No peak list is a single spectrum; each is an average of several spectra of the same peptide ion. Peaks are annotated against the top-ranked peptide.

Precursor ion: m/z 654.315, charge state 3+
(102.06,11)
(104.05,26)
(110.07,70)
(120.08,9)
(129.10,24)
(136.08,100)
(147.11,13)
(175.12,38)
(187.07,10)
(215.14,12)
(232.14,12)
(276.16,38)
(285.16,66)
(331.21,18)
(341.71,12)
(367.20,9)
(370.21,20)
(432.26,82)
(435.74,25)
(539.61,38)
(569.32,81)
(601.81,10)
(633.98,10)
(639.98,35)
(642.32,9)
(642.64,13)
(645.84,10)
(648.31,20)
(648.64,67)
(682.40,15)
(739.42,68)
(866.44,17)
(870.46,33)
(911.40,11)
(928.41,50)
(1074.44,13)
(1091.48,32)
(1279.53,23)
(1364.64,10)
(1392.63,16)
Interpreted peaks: 175.12 y_1; 232.14 y_2; 331.21 y_3; 432.26 y_4; 569.32 y_5; 285.16 y_5++; 682.40 y_6; 341.71 y_6++; 739.42 y_7; 370.21 y_7++; 870.46 y_8; 435.74 y_8++; 539.61 y_14+++; 866.44 y_15++; 928.41 b_8; 1091.48 b_9; 1279.53 b_11; 1392.63 b_12; 276.16 y_5-H2O++; 911.40 b_8-NH3; 1074.44 b_9-NH3; 1364.64 a_12; 648.31 parent-H2O+++; 648.64 parent-NH3+++; 102.06 Imm-E; 104.05 Imm-M; 110.07 Imm-H; 136.08 Imm-Y
Sequence: (+43.01)-GEDLREQGYMGLHTVGR
How sure: 99%
Close rivals: n/a
Cleavages seen: 11 of 16

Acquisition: The sample was obtained from Escherichia coli. Fragmentation mode: HCD.